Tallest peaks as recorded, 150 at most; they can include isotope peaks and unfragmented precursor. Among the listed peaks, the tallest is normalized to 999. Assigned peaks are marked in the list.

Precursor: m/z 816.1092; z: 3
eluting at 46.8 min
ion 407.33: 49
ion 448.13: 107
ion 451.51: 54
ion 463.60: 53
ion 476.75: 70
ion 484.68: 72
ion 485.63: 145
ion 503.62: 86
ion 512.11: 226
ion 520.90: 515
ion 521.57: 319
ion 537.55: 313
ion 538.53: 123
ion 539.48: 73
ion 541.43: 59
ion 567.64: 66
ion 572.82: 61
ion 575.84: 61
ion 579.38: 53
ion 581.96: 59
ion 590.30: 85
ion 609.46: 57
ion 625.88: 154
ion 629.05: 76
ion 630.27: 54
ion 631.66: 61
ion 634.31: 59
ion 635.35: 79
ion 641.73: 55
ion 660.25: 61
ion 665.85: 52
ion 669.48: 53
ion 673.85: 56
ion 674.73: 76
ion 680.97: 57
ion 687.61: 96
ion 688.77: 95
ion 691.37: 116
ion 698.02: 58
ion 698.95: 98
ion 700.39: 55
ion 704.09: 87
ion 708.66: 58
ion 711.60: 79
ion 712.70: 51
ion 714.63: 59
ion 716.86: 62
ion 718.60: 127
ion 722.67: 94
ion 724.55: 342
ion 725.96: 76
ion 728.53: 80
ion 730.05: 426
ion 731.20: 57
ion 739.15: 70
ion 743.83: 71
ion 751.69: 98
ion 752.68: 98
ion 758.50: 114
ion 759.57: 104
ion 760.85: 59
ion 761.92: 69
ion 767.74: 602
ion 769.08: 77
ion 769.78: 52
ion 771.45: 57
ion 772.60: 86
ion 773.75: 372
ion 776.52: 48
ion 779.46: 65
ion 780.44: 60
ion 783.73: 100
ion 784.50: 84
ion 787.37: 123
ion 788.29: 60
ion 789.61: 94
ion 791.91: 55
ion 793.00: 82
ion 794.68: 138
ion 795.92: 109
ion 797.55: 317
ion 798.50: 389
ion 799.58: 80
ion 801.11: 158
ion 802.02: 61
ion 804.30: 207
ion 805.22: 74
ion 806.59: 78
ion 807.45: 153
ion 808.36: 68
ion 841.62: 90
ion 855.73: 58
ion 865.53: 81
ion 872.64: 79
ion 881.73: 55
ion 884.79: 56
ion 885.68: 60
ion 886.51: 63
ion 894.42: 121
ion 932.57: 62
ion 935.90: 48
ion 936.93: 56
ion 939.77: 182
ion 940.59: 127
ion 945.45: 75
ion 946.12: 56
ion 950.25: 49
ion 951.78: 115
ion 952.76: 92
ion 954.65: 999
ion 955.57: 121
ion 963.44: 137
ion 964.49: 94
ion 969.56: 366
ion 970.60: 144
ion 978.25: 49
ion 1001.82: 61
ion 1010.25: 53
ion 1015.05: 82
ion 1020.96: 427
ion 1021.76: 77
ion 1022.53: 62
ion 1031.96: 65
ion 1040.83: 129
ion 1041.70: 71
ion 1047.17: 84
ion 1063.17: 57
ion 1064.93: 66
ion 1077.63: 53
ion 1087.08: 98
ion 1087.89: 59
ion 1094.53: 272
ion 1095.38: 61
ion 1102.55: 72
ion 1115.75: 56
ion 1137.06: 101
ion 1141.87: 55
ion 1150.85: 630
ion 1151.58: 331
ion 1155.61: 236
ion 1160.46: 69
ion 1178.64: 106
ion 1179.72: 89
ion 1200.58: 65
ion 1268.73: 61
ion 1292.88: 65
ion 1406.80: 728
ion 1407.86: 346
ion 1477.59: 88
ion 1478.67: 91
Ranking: unassigned

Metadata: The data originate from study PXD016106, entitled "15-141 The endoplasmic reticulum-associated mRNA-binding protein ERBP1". The sample was taken from Trypanosoma brucei. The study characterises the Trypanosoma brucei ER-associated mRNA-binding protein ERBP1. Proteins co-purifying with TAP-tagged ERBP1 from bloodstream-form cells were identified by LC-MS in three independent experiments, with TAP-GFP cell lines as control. Sample details: material: bloodstream-form cells, affinity-purified protein complexes; extract: tandem affinity purification eluate. Enzymatic digestion was performed using trypsin. The instrument was LTQ Orbitrap, and the fragmentation method was CID. Fragment m/z values are accurate only to about 0.5.